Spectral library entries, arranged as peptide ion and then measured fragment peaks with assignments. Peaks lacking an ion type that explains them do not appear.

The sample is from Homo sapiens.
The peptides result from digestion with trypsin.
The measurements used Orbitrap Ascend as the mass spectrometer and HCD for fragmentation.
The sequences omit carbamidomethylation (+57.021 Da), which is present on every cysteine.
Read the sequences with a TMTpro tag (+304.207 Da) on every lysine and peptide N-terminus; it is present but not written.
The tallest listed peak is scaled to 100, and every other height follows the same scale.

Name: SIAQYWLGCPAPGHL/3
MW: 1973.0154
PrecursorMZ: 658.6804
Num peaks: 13
110.071 16 imm H
136.076 51 imm Y
159.092 100 imm W
269.161 31 y2
292.141 13 internal-PGH
392.246 11 b1
423.235 65 y4
576.369 26 b3
591.325 13 y6
704.426 66 b4
808.378 15 y8
867.489 91 b5
921.465 14 y9
Probability correct: 0.99

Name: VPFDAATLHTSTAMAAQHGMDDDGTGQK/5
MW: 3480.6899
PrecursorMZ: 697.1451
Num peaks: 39
110.071 44 imm H
186.087 8 internal-GQ
226.164 5 y1²⁺
239.114 5 internal-HT
281.679 20 y2-NH3²⁺
305.214 15 tag ion
310.190 9 y3-NH3²⁺
360.154 6 internal-PFD
376.287 7 a1
404.282 42 b1
451.319 100 y1
562.351 16 y2-NH3
579.378 11 y2
619.372 8 y3-NH3
628.850 11 b9²⁺
636.399 16 y3
679.374 8 b10²⁺
713.886 9 b11-H2O²⁺
763.431 21 b4
764.413 9 b12-H2O²⁺
773.414 7 b12²⁺
799.927 14 b13-H2O²⁺
800.430 15 b13-H2O²⁺+i
808.931 13 b13²⁺
820.065 5 b21³⁺
858.406 10 b22³⁺
874.458 13 b14²⁺
896.749 5 b23³⁺
897.082 11 b23³⁺+i
905.504 10 b6
909.971 9 b15²⁺
915.755 14 b24³⁺
945.490 6 b16²⁺
988.541 7 b7-H2O
1000.513 4 b17-H2O²⁺
1006.551 6 b7
1009.520 11 b17²⁺
1101.627 4 b8-H2O
1119.634 11 b8
Probability correct: 0.99

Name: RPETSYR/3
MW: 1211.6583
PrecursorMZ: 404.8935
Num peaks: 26
112.087 16 imm R-NH3
136.076 44 imm Y
157.108 3 y1-H2O
158.092 19 y1-NH3
175.119 49 y1
199.108 9 internal-PE-CO
223.108 6 internal-SY-CO
227.103 12 internal-PE
231.161 9 b1²⁺
251.102 3 internal-SY
321.156 8 y2-NH3
338.183 7 y2
344.209 3 b3²⁺
367.678 5 y6-H2O²⁺
376.683 6 y6²⁺
394.733 4 b4²⁺
398.889 3 precursor-H2O³⁺
408.188 3 y3-NH3
425.214 16 y3
438.249 14 b5²⁺
509.235 4 y4-NH3
526.263 44 y4
637.294 11 y5-H2O
655.305 15 y5
734.346 4 y6-H2O
752.357 100 y6
Probability correct: 0.99

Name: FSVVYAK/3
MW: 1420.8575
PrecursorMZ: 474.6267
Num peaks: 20
136.076 100 imm Y
207.113 11 internal-YA-CO
235.108 3 internal-YA
261.682 1 y2²⁺
305.214 5 tag ion
424.287 3 a1
451.320 50 y1
452.283 14 b1
511.319 4 a2
521.304 16 b2-H2O
522.357 56 y2
539.315 51 b2
610.388 17 a3
620.372 17 b3-H2O
638.383 76 b3
685.420 32 y3
709.457 5 a4
737.452 45 b4
784.487 2 y4
900.513 2 b5
Probability correct: 0.99